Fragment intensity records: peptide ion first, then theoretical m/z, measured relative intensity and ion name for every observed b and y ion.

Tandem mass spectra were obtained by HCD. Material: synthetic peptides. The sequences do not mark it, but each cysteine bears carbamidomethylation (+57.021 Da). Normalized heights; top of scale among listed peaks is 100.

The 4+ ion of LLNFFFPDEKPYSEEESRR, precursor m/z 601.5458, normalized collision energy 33
175.1190=14 "y1", 227.1754=27 "b2", 338.6723=2 "y5++", 341.2183=12 "b3",
384.8475=2 "y9+++", 418.2521=2 "y3", 508.9023=2 "y12+++", 541.2533=48 "y13+++",
576.7676=25 "y9++", 590.2761=18 "y14+++", 635.3552=4 "b5", 639.2989=3 "y15+++",
640.8151=12 "y10++", 676.3373=3 "y5", 688.3217=4 "y16+++", 705.3364=24 "y11++",
762.8499=10 "y12++", 799.8981=45 "b13++", 811.3763=100 "y13++", 884.9105=36 "y14++",
958.4447=25 "y15++", 1036.9780=2 "b17++"

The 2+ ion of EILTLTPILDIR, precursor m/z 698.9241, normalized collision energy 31
175.1190=13 "y1", 243.1339=69 "b2", 288.2030=75 "y2", 356.2180=19 "b3",
363.7291=5 "y6++", 403.2299=7 "y3", 414.2529=3 "y7++", 457.2657=17 "b4",
570.3497=3 "b5", 726.4509=100 "y6", 827.4985=61 "y7", 940.5826=27 "y8",
1041.6302=28 "y9", 1154.7144=10 "y10"

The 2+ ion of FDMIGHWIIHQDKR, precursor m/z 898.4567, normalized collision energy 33
175.1190=58 "y1", 263.1026=23 "b2", 303.2139=52 "y2", 616.8360=33 "y9++",
645.3467=25 "y10++", 683.3583=38 "y5", 767.4090=33 "y12++", 796.4424=33 "y6",
909.5265=34 "y7", 1000.4709=33 "b8", 1095.6058=100 "y8", 1289.6862=28 "y10",
1493.6995=24 "b12", 1621.7944=28 "b13"

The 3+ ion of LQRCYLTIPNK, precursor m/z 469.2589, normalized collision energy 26
147.1128=15 "y1", 242.1499=2 "b2", 261.1557=6 "y2", 279.6445=2 "b4++",
358.2085=100 "y3", 361.1761=11 "b5++", 398.2510=2 "b3", 417.7182=3 "b6++",
468.2420=3 "b7++", 471.2926=17 "y4", 558.2817=11 "b4", 572.3402=41 "y5",
582.8134=13 "y9++", 646.8427=23 "y10++", 685.4243=9 "y6", 721.3450=29 "b5",
834.4291=6 "b6", 935.4767=13 "b7"

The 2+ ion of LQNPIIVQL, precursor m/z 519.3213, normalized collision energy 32
132.1019=58 "y1", 242.1499=100 "b2", 260.1605=32 "y2", 356.1928=32 "b3",
566.3297=47 "b5", 679.4138=40 "b6"

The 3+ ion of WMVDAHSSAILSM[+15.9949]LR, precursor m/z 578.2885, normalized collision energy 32
175.1190=16 "y1", 288.2030=11 "y2", 318.1271=24 "b2", 318.1809=7 "y5++",
435.2384=18 "y3", 493.2134=4 "b9++", 522.2704=78 "y4", 565.8030=37 "y10++",
601.3215=27 "y11++", 635.3545=100 "y5", 658.8350=28 "y12++", 708.3692=70 "y13++",
748.4386=34 "y6", 773.8895=66 "y14++", 819.4757=26 "y7", 906.5077=41 "y8",
985.4196=12 "b9", 993.5397=59 "y9", 1098.5037=5 "b10", 1130.5986=10 "y10",
1201.6357=3 "y11", 1316.6627=3 "y12"